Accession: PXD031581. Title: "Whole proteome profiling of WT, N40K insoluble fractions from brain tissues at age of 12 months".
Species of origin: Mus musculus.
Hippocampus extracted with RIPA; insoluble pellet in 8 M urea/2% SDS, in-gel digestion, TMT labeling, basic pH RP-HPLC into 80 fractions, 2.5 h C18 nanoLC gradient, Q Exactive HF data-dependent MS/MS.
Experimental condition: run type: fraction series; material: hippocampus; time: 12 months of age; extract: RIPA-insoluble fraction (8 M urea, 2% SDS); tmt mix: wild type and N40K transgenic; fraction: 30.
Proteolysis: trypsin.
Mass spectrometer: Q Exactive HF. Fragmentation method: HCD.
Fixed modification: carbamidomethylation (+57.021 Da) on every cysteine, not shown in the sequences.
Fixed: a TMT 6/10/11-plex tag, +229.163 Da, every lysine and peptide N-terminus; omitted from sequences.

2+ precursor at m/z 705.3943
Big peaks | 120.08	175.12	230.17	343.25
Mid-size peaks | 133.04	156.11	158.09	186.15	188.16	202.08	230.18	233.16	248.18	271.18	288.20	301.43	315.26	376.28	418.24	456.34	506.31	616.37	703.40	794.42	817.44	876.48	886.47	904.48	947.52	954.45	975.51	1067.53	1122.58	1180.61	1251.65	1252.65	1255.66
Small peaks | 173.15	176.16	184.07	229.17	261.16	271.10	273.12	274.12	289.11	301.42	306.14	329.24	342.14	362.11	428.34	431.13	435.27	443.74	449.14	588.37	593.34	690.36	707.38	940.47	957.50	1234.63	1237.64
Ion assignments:
- y1 +R, 175.12
- y2 +L, 288.20
- y3 +F, 435.27
- y4 +A, 506.31
- y5 +S, 593.34
- y6 +N, 707.38
- y7 +S, 794.42
- y8 +C, 954.45
- y9 +L, 1067.53
- b1 +L, 343.25
- b2 +L, 456.34
- b3 +C, 616.37
- b4 +S, 703.40
- b5 +N, 817.44
- b6 +S, 904.48
- b7 +A, 975.51
- b8 +F, 1122.58
- y1-NH3, 158.09
- y2-NH3, 271.18
- y3-NH3, 418.24
- y6-NH3, 690.36
- b6-H2O, 886.47
- b7-H2O, 957.50
- a1, 315.26
- a2, 428.34
- a3, 588.37
- a6, 876.48
- a7, 947.52
- SN-H2O internal, 184.07
- SN internal, 202.08
- FL-CO internal, 233.16
- FL internal, 261.16
- SNS-H2O internal, 271.10
- NSA internal, 273.12
- LC internal, 274.12
- SNS internal, 289.11
- SAF internal, 306.14
- CSN internal, 362.11
- CSNS internal, 449.14
- immonium F, 120.08
- immonium C(cam), 133.04
- cleaved tag, 230.17
Interpretation: LLCSNSAFLR
Confidence: almost certain, 99%
Bond coverage: 9 of 9 | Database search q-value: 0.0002 | Source protein: NEDD8-activating enzyme E1 regulatory subunit (Nae1, Q8VBW6) | Residues: 382-391 | Observed mass: 1408.774 Da | Order taken from the database: none